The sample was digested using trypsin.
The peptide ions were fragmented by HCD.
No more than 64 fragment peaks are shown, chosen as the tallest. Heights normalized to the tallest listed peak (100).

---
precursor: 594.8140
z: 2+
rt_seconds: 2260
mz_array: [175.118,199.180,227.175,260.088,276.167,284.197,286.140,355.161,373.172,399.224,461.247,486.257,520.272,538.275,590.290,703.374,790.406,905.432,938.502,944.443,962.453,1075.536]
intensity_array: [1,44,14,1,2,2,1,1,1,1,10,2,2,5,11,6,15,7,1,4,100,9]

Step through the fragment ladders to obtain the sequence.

Precursor at m/z 594.8140 and 2+, hence neutral mass 1187.613 Da.

Here is the y series, read from the C-terminus and starting from water plus a proton (19.018):
y1 175.118: +156.100 = R
y2 276.167: +101.049 = T
y4 461.247: +185.080 = a gap consistent with A + N, or G + Q
y5 590.290: +129.043 = E
y6 703.374: +113.084 = L/I
y7 790.406: +87.032 = S
y8 905.432: +115.026 = D
y9 962.453: +57.021 = G
y10 1075.536: +113.083 = L/I
From the last y ion to the intact peptide (MH+): 113.08 = L/I

b series, N-terminal end first, starting from the mass of a proton (1.007):
b2 227.175: +226.168 = possibly L/I + L/I
b3 284.197: +57.022 = G
b4 399.224: +115.027 = D
b5 486.257: +87.033 = S

Combined: LLGDSLE<185.080>TR. These steps give only the mass of each gap. L is written for L/I.

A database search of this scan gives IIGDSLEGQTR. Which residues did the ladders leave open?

The gap of 185.080 is GQ, calculated 185.080.
The whole peptide comes to 1187.615 Da, against 1187.613 measured.

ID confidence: 99%
Assigned peaks:
m/z 962.453: y(9)+
m/z 199.180: a(2)+
m/z 790.406: y(7)+
m/z 227.175: b(2)+
m/z 590.290: y(5)+
m/z 461.247: y(4)+
m/z 1075.536: y(10)+
m/z 905.432: y(8)+
m/z 703.374: y(6)+
m/z 538.275: y(10)++
m/z 944.443: y(9)-H2O+
m/z 486.257: b(5)+
m/z 284.197: b(3)+
m/z 276.167: y(2)+
m/z 286.140: int(IGD)
m/z 175.118: y(1)+
m/z 399.224: b(4)+
m/z 373.172: int(IGDS)
m/z 260.088: int(GDS)